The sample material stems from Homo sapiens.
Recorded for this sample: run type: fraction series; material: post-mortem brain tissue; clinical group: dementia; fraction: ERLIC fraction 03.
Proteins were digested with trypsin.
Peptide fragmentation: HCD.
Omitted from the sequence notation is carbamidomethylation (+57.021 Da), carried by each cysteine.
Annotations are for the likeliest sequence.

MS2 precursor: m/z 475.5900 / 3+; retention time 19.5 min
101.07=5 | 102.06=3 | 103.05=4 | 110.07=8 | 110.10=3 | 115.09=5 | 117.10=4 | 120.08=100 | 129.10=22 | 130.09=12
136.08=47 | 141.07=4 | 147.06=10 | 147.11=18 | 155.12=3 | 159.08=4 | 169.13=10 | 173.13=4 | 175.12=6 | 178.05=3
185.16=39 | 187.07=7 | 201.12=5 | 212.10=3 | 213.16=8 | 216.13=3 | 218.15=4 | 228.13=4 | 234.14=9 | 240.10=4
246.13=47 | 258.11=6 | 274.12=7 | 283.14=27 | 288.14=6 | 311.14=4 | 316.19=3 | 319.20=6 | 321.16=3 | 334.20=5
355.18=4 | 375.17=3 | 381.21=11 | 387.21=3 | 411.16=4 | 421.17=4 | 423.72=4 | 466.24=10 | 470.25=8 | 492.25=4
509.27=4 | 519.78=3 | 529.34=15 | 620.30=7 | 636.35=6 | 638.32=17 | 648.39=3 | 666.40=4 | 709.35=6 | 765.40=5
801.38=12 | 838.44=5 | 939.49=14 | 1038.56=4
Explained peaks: 147.11 y1 +K; 218.15 y2 +A; 319.20 y3 +T; 529.34 y5 +PI; 666.40 y6 +H; 838.44 y8 +GD; 939.49 y9 +T; 470.25 y9++; 1038.56 y10 +V; 519.78 y10++; 387.21 b3 +[Carbamyl]-VIM; 129.10 y1-H2O; 130.09 y1-NH3; 201.12 y2-NH3; 648.39 y6-H2O; 115.09 a1; 110.07 imm H
Best hit: [Carbamyl]-VIMVTGDHPITAK
Match confidence: 99%
Also possible: -
Modified residues: carbamylation on the N-terminus
Elemental formula: C62H105N17O19S
Monoisotopic mass: 1423.7493 Da
Precursor mass error: -0.8 ppm
Measured neutral mass: 1423.748 Da